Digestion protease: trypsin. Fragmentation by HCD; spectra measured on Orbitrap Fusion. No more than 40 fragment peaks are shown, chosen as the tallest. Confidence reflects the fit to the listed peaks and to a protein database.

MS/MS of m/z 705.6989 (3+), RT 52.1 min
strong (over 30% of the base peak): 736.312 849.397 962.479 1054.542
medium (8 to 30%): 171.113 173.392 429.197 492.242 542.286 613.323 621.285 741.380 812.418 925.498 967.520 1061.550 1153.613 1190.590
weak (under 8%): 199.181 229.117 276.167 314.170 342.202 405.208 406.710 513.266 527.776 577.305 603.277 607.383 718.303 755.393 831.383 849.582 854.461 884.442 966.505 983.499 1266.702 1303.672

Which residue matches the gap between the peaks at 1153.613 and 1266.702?
The residue mass of leucine or isoleucine (L/I) is 113.084, which matches the gap of 113.089.

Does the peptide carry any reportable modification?
No reportable modification.

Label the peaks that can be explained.
276.167 y2
405.208 y3
492.242 y4
621.285 y5
736.312 y6
849.397 y7
962.479 y8
1061.550 y9
1190.590 y10
1303.672 y11
171.113 b2
429.197 b4
542.286 b5
613.323 b6
741.380 b7
812.418 b8
925.498 b9
1054.542 b10
1153.613 b11
1266.702 b12
603.277 y5-H2O
718.303 y6-H2O
831.383 y7-H2O
229.117 int(VE)
314.170 int(ELA)
342.202 int(LEV)

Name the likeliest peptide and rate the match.
AVEELAQALEVLIDESETR
Assignment confidence: very strong

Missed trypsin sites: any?
Zero missed sites.

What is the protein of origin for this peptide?
GDP-mannose-dependent alpha-(1-2)-phosphatidylinositol mannosyltransferase (pimA1, A0A0D8FYY7), residues 293 to 311.

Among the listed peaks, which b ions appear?
b2, b4, b5, b6, b7, b8, b9, b10, b11 and b12.

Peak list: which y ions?
y2, y3, y4, y5, y6, y7, y8, y9, y10 and y11.